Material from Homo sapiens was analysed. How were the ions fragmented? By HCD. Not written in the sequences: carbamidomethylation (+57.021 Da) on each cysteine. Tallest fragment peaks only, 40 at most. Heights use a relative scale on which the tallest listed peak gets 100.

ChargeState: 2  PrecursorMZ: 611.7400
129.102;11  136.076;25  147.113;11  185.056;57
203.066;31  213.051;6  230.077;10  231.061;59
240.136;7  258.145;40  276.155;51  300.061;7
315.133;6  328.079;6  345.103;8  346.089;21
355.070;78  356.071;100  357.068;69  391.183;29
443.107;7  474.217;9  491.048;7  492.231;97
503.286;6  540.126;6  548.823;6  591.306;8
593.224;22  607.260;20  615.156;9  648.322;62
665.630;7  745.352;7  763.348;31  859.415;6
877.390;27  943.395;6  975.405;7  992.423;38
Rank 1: DDDNDGVTDEK 0.99
Elemental formula: C46H71N13O26 | Monoisotopic mass: 1221.4633 Da | Precursor error: +1.7 ppm | From protein: Thrombospondin-2 (THBS2, P35442) | Location: 743-753 | Taxon: Homo sapiens | Order taken from the database: none
Matched peaks: 129.102 is y1-H2O | 147.113 is y1 | 203.066 is a2 | 213.051 is b2-H2O | 230.077 is DN internal | 231.061 is b2 | 258.145 is y2-H2O | 276.155 is y2 | 328.079 is b3-H2O | 345.103 is DDN internal | 346.089 is b3 | 391.183 is y3 | 443.107 is b4-NH3 | 474.217 is y4-H2O | 492.231 is y4 | 591.306 is y5 | 615.156 is b6-NH3 | 648.322 is y6 | 763.348 is y7 | 877.390 is y8 | 992.423 is y9